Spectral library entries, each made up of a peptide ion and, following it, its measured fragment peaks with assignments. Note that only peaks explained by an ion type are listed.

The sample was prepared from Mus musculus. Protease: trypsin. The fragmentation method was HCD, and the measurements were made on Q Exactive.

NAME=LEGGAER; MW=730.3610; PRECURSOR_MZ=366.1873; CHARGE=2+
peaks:
[175.119, 30] [y1]
[215.139, 45] [a2]
[243.134, 20] [b2]
[489.241, 100] [y5]
[600.276, 15] [y6-18]
[618.285, 84] [y6]
END
Conf.: high, 90%